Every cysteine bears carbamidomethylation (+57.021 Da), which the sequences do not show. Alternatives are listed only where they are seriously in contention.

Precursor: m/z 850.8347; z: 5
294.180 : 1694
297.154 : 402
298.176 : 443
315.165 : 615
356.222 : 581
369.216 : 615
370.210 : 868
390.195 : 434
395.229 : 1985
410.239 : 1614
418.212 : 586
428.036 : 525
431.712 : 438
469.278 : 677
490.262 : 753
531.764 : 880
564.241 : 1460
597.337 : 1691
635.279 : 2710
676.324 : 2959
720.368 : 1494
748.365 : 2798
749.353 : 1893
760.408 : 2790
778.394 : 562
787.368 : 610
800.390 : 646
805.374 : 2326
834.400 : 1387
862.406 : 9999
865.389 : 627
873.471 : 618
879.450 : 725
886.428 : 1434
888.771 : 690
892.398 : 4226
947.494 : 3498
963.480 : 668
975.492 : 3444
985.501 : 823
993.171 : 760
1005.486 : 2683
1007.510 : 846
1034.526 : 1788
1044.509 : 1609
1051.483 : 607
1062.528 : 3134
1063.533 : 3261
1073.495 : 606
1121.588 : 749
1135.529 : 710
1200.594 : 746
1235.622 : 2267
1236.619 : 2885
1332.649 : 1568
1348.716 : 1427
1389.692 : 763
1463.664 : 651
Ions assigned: 294.180 = y2, 298.176 = ISP internal, 315.165 = GGIS internal, 369.216 = SPLA internal, 395.229 = y3, 431.712 = b8^2+, 531.764 = b10^2+, 564.241 = b4, 635.279 = b5, 720.368 = a6, 748.365 = b6, 787.368 = b7-H2O, 805.374 = b7, 862.406 = b8, 879.450 = b24^3+, 947.494 = a9, 975.492 = b9, 1034.526 = a10, 1044.509 = b10-H2O, 1062.528 = b10, 1063.533 = y27^3+, 1236.619 = y10, 1332.649 = y11-NH3
Best candidate: DRYEAIGGISPLAKITEEQAHNLEQHLNEIQDEITFK
Confidence: 90%
Chemical formula: C186H293N51O63
Calculated mass: 4249.1291 Da
Precursor mass error: +1.9 ppm
Intensity explained: 55%
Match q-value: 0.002
Measured neutral mass: 4249.137 Da
Order not fixed by the main ion series: D1-E4, P11-E24, Q25-L27, N28-I34, F36-K37

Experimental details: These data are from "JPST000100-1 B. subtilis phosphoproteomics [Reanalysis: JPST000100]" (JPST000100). In terms of species, the sample is from Bacillus subtilis. Recorded for this sample: extract: phosphopeptide enrichment. The protease here was trypsin. The spectra were recorded on TripleTOF 5600.